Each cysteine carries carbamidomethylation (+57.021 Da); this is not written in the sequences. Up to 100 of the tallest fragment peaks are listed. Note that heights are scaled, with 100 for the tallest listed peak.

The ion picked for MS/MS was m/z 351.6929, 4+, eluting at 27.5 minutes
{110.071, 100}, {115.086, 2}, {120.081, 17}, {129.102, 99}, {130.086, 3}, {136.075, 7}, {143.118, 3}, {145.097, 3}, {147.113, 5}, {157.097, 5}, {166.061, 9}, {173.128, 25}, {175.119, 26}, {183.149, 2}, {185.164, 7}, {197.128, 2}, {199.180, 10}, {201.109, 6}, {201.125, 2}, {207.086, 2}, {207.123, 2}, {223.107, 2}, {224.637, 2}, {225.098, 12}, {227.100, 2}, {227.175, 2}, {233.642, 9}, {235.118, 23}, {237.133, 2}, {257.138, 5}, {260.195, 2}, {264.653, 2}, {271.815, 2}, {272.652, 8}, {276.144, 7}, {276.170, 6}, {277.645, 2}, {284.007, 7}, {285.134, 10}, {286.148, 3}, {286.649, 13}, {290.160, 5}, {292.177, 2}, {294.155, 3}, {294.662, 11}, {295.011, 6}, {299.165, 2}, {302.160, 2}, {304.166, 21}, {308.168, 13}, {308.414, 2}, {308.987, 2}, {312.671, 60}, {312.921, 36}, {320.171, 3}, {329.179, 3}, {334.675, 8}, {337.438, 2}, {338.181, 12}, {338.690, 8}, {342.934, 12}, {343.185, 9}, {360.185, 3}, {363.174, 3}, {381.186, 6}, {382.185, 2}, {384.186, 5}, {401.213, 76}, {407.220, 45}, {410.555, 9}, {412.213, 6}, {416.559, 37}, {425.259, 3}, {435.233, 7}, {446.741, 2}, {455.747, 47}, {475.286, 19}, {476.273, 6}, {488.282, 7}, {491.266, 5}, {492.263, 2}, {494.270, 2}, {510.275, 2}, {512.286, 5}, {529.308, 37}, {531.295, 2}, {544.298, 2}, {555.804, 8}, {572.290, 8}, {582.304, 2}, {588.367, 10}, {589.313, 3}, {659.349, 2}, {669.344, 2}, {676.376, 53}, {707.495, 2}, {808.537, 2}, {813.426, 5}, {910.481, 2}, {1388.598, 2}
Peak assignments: 175.119 y1, 401.213 y3, 201.109 y3++, 529.308 y4, 676.376 y5, 338.690 y5++, 813.426 y6, 407.220 y6++, 271.815 y6+++, 910.481 y7, 455.747 y7++, 512.286 y8++, 555.804 y9++, 416.559 y10+++, 312.671 y10++++, 337.438 y11++++, 157.097 b2, 294.155 b3, 381.186 b4, 494.270 b5, 410.555 b11+++, 286.148 y2-H2O, 384.186 y3-NH3, 659.349 y5-NH3, 446.741 y7-H2O++, 276.144 b3-H2O, 363.174 b4-H2O, 129.102 a2, 207.086 internal HS-H2O, 207.123 internal PH-CO, 225.098 internal HS, 227.100 internal PE, 235.118 internal PH, 237.133 internal VH, 257.138 internal HF-CO, 276.170 internal FK, 285.134 internal HF, 320.171 internal HSL-H2O, 338.181 internal HSL, 382.185 internal PHF, 435.233 internal HSLP, 110.071 immonium H, 120.081 immonium F, 312.921 y10++++ 13C
Top hit: GVHSLPHFKPER
ID confidence: 0.99
Other contenders: none
Mods: none; Precursor mass error: -3.2 ppm; Intensity explained: 72%; Bonds covered: 10 of 11; Protein: Cyclin-dependent kinase 14 (CDK14, O94921); Species: Homo sapiens; Precursor neutral mass: 1402.742 Da

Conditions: Source organism: Homo sapiens. The fragmentation method was HCD.